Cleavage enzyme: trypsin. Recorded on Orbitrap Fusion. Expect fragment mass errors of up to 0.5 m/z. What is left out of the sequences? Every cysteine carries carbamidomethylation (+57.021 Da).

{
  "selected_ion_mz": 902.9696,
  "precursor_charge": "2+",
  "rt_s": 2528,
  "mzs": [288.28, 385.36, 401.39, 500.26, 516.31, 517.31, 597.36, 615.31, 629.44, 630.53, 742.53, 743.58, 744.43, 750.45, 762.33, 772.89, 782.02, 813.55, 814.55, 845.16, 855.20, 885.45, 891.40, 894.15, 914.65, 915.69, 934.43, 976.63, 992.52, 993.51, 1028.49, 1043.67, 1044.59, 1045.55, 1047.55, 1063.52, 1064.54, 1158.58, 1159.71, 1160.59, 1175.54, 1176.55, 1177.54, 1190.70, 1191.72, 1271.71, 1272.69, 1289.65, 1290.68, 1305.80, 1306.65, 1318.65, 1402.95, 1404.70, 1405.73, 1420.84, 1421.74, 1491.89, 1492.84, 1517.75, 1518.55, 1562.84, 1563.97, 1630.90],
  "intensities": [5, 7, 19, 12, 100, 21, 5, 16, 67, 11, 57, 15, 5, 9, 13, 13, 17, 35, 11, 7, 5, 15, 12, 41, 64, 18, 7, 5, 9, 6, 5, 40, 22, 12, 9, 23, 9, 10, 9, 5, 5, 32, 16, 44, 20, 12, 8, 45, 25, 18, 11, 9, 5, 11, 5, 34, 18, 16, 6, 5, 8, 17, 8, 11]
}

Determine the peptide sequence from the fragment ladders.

Precursor m/z 902.9696, charge 2+, neutral mass 1803.925 Da.

y-ion series, C-terminus onward, starting at 19.018 (water plus a proton):
y2 288.28: +269.26 = maybe L/I + R; order not shown
y3 401.39: +113.11 = L/I
y4 516.31: +114.92 = D
y5 629.44: +113.13 = L/I
y6 742.53: +113.09 = L/I
y7 813.55: +71.02 = A
y8 914.65: +101.10 = T
y9 1043.67: +129.02 = E
y10 1190.70: +147.03 = F
y11 1305.80: +115.10 = D
y12 1420.84: +115.04 = D
y13 1491.89: +71.05 = A
y14 1562.84: +70.95 = A
How far from the last y ion to MH+? 242.09 = maybe E + L/I, or K/Q + N; order not shown

From the N-terminus, the b series, with one proton (1.007) as its origin:
b? 385.36: +384.35 = unidentified residues
b? 500.26: +114.90 = D
b? 615.31: +115.05 = D
b? 762.33: +147.02 = F
b? 891.40: +129.07 = E
b? 992.52: +101.12 = T
b? 1063.52: +71.00 = A
b? 1176.55: +113.03 = L/I
b? 1289.65: +113.10 = L/I
b? 1404.70: +115.05 = D
b? 1517.75: +113.05 = L/I
b? 1630.90: +113.15 = L/I
Delta (MH+ - H2O - last b): 156.02 = R

That gives [242.09 Da]AADDFETALLDLLR; these steps do not settle the rest. L stands for leucine or isoleucine, which have the same mass.

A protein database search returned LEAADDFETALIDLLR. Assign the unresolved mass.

LE accounts for the 242.09 gap (calc. 242.127).
Peptide mass: 1803.925 Da (calculated).

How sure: confident, 99%
Labelled peaks: y2 288.28 | b4 385.36 | y3 401.39 | b5 500.26 | y4 516.31 | y4 isotope 517.31 | b6-H2O 597.36 | b6 615.31 | y5 629.44 | y5 isotope 630.53 | y6 742.53 | y6 isotope 743.58 | b7 762.33 | y14^2 782.02 | y7 813.55 | y7 isotope 814.55 | b8 891.40 | p-H2O^2 894.15 | y8 914.65 | y8 isotope 915.69 | b9 992.52 | b9 isotope 993.51 | y9 1043.67 | y9 isotope 1044.59 | b10 1063.52 | b10 isotope 1064.54 | b11-H2O 1158.58 | b11-H2O isotope 1159.71 | b11 1176.55 | b11 isotope 1177.54 | y10 1190.70 | y10 isotope 1191.72 | b12-H2O 1271.71 | b12 1289.65 | b12 isotope 1290.68 | y11 1305.80 | y11 isotope 1306.65 | b13 1404.70 | b13 isotope 1405.73 | y12 1420.84 | y12 isotope 1421.74 | y13 1491.89 | y13 isotope 1492.84 | b14 1517.75 | y14 1562.84 | y14 isotope 1563.97 | b15 1630.90